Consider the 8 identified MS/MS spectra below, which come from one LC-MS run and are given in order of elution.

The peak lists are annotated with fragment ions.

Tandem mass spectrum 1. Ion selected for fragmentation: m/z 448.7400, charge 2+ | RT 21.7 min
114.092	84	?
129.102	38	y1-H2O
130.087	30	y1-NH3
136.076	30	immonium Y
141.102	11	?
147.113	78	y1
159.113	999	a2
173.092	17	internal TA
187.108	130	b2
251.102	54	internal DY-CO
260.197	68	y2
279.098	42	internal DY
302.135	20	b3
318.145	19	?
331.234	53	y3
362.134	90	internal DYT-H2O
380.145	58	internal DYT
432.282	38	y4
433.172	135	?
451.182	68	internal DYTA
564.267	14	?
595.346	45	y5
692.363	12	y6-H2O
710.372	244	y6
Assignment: SVDYTAIK
Probability correct: 99%

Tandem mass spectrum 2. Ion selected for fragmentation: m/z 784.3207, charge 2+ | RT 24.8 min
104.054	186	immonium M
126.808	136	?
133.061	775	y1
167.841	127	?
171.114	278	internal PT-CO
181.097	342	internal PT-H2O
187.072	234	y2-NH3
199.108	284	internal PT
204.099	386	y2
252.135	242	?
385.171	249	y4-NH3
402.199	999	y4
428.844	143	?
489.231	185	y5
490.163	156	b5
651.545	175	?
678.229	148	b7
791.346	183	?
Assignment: MGDADGMVSGSASPTAN
Probability correct: 90%

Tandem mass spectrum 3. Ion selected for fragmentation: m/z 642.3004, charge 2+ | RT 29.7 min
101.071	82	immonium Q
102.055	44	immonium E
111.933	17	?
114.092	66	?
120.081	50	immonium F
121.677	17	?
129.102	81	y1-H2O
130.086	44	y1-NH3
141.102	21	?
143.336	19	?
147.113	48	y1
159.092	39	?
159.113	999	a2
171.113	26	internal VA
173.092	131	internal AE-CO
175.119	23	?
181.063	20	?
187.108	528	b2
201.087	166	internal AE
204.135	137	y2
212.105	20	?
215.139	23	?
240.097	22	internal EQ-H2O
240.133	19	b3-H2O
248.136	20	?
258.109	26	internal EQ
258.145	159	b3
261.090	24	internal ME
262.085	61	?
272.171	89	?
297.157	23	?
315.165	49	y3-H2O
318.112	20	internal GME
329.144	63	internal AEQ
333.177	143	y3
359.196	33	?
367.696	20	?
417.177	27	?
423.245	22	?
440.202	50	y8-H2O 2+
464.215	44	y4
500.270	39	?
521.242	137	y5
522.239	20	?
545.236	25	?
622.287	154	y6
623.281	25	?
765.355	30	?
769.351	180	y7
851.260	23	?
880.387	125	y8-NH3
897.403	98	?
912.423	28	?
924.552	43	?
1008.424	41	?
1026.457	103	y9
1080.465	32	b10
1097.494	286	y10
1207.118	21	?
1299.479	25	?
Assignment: SVAEQFTGMEGK
Probability correct: 99%

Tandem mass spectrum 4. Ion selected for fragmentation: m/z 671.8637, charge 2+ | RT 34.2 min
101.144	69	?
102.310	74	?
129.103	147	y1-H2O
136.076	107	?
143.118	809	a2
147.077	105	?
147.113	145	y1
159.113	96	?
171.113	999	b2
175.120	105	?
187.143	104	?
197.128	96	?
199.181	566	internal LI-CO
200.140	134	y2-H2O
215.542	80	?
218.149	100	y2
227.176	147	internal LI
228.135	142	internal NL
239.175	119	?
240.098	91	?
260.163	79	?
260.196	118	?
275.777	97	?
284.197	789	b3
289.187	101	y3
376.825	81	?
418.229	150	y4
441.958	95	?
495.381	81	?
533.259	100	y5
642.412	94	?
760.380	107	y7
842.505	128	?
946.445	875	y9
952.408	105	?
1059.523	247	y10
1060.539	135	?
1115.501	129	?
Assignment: AVLIGENLDEAAK
Probability correct: 99%

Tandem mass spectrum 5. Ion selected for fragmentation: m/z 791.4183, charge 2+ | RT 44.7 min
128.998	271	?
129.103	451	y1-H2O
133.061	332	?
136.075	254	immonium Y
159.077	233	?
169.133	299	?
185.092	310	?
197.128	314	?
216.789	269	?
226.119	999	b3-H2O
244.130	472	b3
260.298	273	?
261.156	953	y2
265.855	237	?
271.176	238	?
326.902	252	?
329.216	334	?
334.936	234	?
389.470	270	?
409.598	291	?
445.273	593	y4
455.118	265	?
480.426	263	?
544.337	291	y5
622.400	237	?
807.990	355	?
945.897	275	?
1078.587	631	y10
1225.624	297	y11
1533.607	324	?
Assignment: VSGIM(+15.99)GSNYIVAINK
Probability correct: 90%

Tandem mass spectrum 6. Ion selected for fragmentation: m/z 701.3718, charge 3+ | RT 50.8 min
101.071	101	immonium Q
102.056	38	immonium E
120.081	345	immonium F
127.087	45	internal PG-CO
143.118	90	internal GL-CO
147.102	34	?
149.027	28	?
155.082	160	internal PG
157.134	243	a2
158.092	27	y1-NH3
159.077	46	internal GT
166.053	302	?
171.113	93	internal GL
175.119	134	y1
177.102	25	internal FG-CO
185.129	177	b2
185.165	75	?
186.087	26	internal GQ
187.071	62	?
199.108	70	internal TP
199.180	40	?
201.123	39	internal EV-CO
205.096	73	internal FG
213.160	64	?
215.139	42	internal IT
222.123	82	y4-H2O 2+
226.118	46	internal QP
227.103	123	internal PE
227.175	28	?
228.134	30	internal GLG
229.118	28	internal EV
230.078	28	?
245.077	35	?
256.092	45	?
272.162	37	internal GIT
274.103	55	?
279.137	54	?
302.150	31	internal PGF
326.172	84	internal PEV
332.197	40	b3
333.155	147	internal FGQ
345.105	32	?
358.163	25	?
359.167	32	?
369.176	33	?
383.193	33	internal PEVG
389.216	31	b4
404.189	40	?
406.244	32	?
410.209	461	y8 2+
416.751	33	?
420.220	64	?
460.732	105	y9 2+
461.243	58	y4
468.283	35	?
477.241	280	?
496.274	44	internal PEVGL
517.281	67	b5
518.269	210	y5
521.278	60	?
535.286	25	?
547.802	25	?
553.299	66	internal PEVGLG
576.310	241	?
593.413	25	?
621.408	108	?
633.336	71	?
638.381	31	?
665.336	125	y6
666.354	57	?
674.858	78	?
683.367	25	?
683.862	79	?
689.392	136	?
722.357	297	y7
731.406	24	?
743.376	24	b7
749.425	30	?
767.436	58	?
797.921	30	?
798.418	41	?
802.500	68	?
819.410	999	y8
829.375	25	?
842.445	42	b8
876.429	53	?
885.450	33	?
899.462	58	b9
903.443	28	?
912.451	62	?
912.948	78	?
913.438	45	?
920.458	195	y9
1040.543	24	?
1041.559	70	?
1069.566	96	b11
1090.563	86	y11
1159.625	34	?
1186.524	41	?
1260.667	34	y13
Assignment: AIFGQPEVGLGITPGFGGTQR
Probability correct: 99%

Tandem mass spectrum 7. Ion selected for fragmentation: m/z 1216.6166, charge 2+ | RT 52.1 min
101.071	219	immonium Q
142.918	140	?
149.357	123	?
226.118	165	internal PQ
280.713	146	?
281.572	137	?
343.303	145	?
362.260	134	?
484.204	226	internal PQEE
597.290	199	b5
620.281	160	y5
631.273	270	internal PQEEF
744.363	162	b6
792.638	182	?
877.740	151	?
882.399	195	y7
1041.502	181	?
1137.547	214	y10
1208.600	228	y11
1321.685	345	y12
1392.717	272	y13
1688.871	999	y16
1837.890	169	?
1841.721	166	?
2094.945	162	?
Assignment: IPQEEFPAQALAAAIYVEC(+57.02)GVR
Probability correct: 90%

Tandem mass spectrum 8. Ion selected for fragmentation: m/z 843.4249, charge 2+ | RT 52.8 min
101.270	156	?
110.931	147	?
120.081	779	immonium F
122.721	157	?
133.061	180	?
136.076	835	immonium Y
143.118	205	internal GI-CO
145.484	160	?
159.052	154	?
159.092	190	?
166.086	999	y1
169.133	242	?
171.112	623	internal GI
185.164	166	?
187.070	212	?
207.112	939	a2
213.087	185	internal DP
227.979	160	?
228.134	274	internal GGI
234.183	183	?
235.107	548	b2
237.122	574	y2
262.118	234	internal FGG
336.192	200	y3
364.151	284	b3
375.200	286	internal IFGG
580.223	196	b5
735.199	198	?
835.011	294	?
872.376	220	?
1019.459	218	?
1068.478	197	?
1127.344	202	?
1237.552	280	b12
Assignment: AYETDPVSIFGGIVAF
Probability correct: 90%

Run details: Digestion: trypsin. Instrument = Q Exactive HF; fragmentation = HCD.